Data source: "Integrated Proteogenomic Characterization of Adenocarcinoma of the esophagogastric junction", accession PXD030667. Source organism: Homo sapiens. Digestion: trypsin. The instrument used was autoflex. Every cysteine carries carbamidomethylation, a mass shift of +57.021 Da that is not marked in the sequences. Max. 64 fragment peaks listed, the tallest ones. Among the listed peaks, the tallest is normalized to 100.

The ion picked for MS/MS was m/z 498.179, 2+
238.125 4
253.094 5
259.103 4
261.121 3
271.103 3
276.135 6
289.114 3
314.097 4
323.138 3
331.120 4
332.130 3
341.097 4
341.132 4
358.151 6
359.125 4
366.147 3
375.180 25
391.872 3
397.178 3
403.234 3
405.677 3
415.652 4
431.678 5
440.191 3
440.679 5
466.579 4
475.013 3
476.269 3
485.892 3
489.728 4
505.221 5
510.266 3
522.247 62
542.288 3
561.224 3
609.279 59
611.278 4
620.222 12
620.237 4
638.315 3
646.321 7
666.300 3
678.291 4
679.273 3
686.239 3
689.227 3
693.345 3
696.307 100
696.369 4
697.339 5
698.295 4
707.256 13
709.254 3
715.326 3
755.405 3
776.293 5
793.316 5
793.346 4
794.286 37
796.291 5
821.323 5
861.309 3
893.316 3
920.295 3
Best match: SNSSFMS[Phospho]R (confidence 99%)
Chemical formula: C36H59N12O17PS | Monoisotopic mass: 994.3579 Da | Intensity explained: 64% | Cleavages seen: 3 of 7 | Taxon: Homo sapiens | Order taken from the database: S1-N2, F5-R8
Annotated peaks: 261.121 [a3]; 271.103 [b3-18]; 289.114 [b3]; 359.125 [b4-17]; 366.147 [int. SFM]; 375.180 [y3-98]; 405.677 [y7-98(2+)]; 522.247 [y4-98]; 609.279 [y5-98]; 620.222 [y4]; 696.307 [y6-98]; 707.256 [y5]; 776.293 [y6-18]; 794.286 [y6]